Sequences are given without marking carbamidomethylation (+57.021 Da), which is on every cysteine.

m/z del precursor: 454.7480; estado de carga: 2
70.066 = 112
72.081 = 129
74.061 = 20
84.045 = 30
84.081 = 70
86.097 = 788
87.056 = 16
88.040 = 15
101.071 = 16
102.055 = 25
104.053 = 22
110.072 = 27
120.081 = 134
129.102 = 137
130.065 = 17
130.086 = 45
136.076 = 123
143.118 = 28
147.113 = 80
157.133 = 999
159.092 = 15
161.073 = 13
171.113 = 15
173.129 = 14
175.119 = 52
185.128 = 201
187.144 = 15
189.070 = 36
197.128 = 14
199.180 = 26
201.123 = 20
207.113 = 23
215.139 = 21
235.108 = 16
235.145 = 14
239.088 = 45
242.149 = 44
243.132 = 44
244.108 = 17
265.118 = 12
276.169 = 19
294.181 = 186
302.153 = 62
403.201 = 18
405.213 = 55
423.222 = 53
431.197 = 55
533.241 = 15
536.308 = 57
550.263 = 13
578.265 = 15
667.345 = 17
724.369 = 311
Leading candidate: AIGMIEFK
P(correct): 99%
Alternatives: nothing close
Molecular formula: C42H69N9O11S
Matched intensity: 81%
Cleavages seen: 6 of 7
Observed mass: 907.481 Da
Order not shown by the fragments: A1-I2
Marked peaks: 147.113 [y1] | 294.181 [y2] | 423.222 [y3] | 536.308 [y4] | 667.345 [y5] | 724.369 [y6] | 185.128 [b2] | 242.149 [b3] | 129.102 [y1-18] | 130.086 [y1-17] | 276.169 [y2-18] | 405.213 [y3-18] | 157.133 [a2] | 143.118 [int. IG-28] | 161.073 [int. GM-28] | 171.113 [int. IG] | 189.070 [int. GM] | 215.139 [int. IE-28] | 243.132 [int. IE] | 302.153 [int. IGM] | 431.197 [int. GMIE] | 84.045 [E-18 immonium] | 84.081 [K-17 immonium] | 86.097 [L/I immonium] | 102.055 [E immonium] | 104.053 [M immonium] | 120.081 [F immonium]

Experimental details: Enzymatic digestion was performed using trypsin.